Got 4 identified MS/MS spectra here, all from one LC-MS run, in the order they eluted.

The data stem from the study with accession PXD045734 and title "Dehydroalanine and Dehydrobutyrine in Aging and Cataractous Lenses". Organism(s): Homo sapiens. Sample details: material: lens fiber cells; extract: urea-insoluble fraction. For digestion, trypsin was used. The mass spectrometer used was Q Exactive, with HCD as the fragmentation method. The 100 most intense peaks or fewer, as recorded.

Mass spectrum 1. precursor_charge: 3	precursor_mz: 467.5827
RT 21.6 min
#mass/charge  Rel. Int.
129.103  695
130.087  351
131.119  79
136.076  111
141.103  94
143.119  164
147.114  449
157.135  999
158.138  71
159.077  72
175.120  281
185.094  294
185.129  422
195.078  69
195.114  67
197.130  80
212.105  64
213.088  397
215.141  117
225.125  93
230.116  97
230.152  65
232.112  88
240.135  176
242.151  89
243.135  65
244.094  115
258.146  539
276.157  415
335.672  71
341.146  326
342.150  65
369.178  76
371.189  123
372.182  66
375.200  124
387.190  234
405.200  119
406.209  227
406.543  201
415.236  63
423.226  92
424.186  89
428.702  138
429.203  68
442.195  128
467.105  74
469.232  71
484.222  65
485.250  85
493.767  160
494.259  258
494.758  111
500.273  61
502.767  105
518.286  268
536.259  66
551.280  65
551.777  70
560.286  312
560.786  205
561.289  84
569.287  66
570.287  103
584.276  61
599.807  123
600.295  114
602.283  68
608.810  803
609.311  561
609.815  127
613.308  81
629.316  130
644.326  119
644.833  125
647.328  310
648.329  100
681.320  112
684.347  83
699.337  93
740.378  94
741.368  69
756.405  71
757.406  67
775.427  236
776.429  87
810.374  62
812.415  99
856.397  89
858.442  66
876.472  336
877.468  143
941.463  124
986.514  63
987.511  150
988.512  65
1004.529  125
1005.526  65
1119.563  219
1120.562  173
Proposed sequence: LAPN(deam)QTKELEEK
Certainty: 99%
Formula: C60H101N15O23; Mass error: +4.8 ppm; Backbone bonds with an ion: 11 of 11
What each peak is: 129.103: y1-18 | 130.087: y1-17 | 147.114: y1 | 157.135: a2 | 158.138: a2 13C | 185.094: internal-PN(deam)-28 | 185.129: b2 | 212.105: internal-QT-18 | 213.088: internal-PN(deam) | 215.141: internal-EL-28 | 225.125: internal-EL-18 | 230.116: internal-QT | 230.152: internal-TK | 243.135: internal-EL | 244.094: internal-N(deam)Q | 258.146: y2-18 | 276.157: y2 | 341.146: internal-PN(deam)Q | 342.150: internal-PN(deam)Q 13C | 372.182: internal-ELE | 387.190: y3-18 | 405.200: y3 | 406.209: y10^3 | 406.543: y10^3 13C | 442.195: internal-PN(deam)QT | 493.767: y8-18^2 | 494.259: y8-17^2 | 494.758: y8-17^2 13C | 500.273: y4-18 | 502.767: y8^2 | 518.286: y4 | 551.280: y9-18^2 | 551.777: y9-18^2 13C | 560.286: y9^2 | 560.786: y9^2 13C | 561.289: y9^2 13C2 | 570.287: internal-PN(deam)QTK | 599.807: y10-18^2 | 600.295: y10-17^2 | 608.810: y10^2 | 609.311: y10^2 13C | 609.815: y10^2 13C2 | 629.316: y5-18 | 644.326: y11^2 | 644.833: y11^2 13C | 647.328: y5 | 648.329: y5 13C | 699.337: internal-PN(deam)QTKE | 775.427: y6 | 776.429: y6 13C | 876.472: y7 | 877.468: y7 13C | 986.514: y8-18 | 987.511: y8-17 | 988.512: y8-17 13C | 1004.529: y8 | 1005.526: y8 13C | 1119.563: y9 | 1120.562: y9 13C

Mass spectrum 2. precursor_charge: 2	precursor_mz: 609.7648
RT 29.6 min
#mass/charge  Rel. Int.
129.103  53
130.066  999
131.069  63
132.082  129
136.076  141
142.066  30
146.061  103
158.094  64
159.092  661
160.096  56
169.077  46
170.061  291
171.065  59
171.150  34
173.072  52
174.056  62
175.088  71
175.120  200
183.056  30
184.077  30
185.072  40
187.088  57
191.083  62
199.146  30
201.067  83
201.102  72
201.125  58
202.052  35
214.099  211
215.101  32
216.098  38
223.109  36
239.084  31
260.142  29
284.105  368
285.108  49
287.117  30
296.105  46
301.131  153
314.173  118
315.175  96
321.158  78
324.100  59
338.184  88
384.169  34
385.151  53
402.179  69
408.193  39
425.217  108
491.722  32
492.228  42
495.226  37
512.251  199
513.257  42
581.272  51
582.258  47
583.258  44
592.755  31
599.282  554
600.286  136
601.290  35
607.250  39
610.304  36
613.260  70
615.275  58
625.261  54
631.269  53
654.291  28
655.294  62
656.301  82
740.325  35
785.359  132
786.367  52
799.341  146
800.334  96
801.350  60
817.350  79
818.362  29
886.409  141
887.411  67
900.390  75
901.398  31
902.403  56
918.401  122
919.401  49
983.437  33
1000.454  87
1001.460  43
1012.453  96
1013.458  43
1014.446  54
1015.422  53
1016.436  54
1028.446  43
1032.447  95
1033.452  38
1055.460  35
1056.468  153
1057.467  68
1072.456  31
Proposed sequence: WNTW(diox)SSSYR
Certainty: 90%
Formula: C54H71N15O18; Mass error: +4.0 ppm; Backbone bonds with an ion: 8 of 8
What each peak is: 136.076: imm Y | 158.094: y1-17 | 159.092: imm W | 160.096: imm W 13C | 175.120: y1 | 216.098: internal-NT | 284.105: b2-17 | 285.108: b2-17 13C | 301.131: b2 | 321.158: y2-17 | 338.184: y2 | 384.169: b3-18 | 385.151: b3-17 | 402.179: b3 | 408.193: y3-17 | 425.217: y3 | 495.226: y4-17 | 512.251: y4 | 513.257: y4 13C | 581.272: y5-18 | 582.258: y5-17 | 599.282: y5 | 600.286: y5 13C | 601.290: y5 13C2 | 799.341: y6-18 | 817.350: y6 | 900.390: y7-18 | 901.398: y7-18 13C | 918.401: y7 | 919.401: y7 13C | 1015.422: y8-17 | 1032.447: y8 | 1033.452: y8 13C

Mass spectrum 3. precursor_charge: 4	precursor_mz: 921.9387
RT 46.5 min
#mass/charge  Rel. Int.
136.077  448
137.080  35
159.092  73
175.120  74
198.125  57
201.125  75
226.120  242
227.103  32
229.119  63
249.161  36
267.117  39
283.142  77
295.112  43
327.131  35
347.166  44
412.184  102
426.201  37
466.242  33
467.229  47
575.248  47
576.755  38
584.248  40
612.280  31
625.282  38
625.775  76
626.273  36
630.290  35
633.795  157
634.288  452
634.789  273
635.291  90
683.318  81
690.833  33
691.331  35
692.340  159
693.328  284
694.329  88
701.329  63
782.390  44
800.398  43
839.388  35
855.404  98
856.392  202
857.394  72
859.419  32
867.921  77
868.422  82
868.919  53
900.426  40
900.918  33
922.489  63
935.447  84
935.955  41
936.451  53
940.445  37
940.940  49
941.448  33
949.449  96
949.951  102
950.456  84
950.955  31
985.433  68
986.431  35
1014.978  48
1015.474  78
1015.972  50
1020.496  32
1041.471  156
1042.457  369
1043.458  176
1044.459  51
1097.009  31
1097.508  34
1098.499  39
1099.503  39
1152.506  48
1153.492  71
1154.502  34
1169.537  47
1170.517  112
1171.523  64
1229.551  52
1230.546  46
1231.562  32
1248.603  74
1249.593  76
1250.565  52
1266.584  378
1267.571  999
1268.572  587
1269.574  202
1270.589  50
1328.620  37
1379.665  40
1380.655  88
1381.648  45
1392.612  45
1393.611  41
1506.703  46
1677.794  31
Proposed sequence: VEGGTWAVYERPNFAGYMYILPQGEYPEYQ(deam)R
Certainty: 95%
Formula: C171H238N40O50S; Mass error: +6.1 ppm; Backbone bonds with an ion: 18 of 30
What each peak is: 136.077: imm Y | 137.080: imm Y 13C | 159.092: imm W | 175.120: y1 | 198.125: internal-PQ-28 | 201.125: a2 | 226.120: internal-PQ | 227.103: internal-PE | 229.119: b2 | 267.117: internal-YM-28 | 283.142: internal-PQG | 295.112: internal-YM | 347.166: y5^2 | 412.184: internal-PQGE | 426.201: b5-18 | 467.229: y3 | 575.248: internal-PQGEY | 576.755: y9-18^2 | 612.280: b6-18 | 625.282: y10-18^2 | 625.775: y10-17^2 | 626.273: y10-17^2 13C | 630.290: b6 | 634.288: y10^2 | 634.789: y10^2 13C | 635.291: y10^2 13C2 | 683.318: b7-18 | 690.833: y11^2 | 691.331: y11^2 13C | 693.328: y5 | 694.329: y5 13C | 701.329: b7 | 782.390: b8-18 | 800.398: b8 | 856.392: y6 | 857.394: y6 13C | 859.419: b16-17^2 | 867.921: b16^2 | 868.422: b16^2 13C | 868.919: b16^2 13C2 | 940.445: b17-18^2 | 940.940: b17-17^2 | 941.448: b17-17^2 13C | 949.449: b17^2 | 949.951: b17^2 13C | 950.456: b17^2 13C2 | 950.955: b17^2 13C3 | 985.433: y7 | 986.431: y7 13C | 1014.978: b18^2 | 1015.474: b18^2 13C | 1015.972: b18^2 13C2 | 1042.457: y8 | 1043.458: y8 13C | 1044.459: y8 13C2 | 1152.506: y9-18 | 1153.492: y9-17 | 1154.502: y9-17 13C | 1170.517: y9 | 1171.523: y9 13C | 1248.603: b11 | 1249.593: b22-17^2 | 1267.571: y10 | 1268.572: y10 13C | 1269.574: y10 13C2 | 1328.620: b12-17 | 1380.655: y11 | 1381.648: y11 13C | 1677.794: b15

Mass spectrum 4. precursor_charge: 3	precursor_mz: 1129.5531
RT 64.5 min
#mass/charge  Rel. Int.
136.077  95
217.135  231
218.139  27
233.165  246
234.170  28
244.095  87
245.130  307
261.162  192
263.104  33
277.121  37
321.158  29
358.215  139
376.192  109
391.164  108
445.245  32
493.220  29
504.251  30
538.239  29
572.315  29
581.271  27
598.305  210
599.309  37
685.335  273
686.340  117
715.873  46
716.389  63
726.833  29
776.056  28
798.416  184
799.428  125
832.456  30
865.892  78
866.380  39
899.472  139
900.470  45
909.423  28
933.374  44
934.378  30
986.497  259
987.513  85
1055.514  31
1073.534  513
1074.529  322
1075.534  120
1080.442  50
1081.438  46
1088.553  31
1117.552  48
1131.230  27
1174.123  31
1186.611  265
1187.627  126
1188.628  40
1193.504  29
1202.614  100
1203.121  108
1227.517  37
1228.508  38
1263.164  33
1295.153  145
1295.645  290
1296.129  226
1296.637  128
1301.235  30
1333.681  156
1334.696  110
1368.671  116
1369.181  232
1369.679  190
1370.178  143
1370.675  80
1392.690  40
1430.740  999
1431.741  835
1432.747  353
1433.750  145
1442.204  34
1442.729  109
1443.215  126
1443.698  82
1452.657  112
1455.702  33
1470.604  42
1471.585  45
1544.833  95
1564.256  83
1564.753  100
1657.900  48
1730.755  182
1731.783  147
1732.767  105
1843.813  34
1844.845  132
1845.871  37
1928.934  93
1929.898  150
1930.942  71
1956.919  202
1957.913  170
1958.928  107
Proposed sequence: LFDQFFGEGLFEYDLLPFLSSTISPYYR, carrying a sodium ion in place of a proton (+21.982 Da) at an undetermined site
Certainty: 90%
What each peak is: 136.077: imm Y | 217.135: internal-PF-28 | 218.139: internal-PF-28 13C | 233.165: a2 | 234.170: a2 13C | 244.095: internal-DQ | 245.130: internal-PF | 261.162: b2 | 263.104: internal-FD | 277.121: internal-FE | 321.158: y2-17 | 358.215: internal-LPF | 376.192: b3 | 391.164: internal-FDQ | 445.245: internal-PFLS | 504.251: b4 | 581.271: y4-17 | 598.305: y4 | 599.309: y4 13C | 685.335: y5 | 686.340: y5 13C | 715.873: y12^2 | 798.416: y6 | 899.472: y7 | 900.470: y7 13C | 986.497: y8 | 1055.514: y9-18 | 1073.534: y9 | 1074.529: y9 13C | 1075.534: y9 13C2 | 1186.611: y10 | 1295.153: y22^2 | 1295.645: y22^2 13C | 1333.681: y11 | 1334.696: y11 13C | 1368.671: y23^2 | 1369.181: y23^2 13C | 1369.679: y23^2 13C2 | 1370.178: y23^2 13C3 | 1430.740: y12 | 1431.741: y12 13C | 1432.747: y12 13C2 | 1433.750: y12 13C3 | 1442.204: y24^2 | 1452.657: b12 | 1730.755: b14 | 1843.813: b15 | 1956.919: b16 | 1957.913: b16 13C | 1958.928: b16 13C2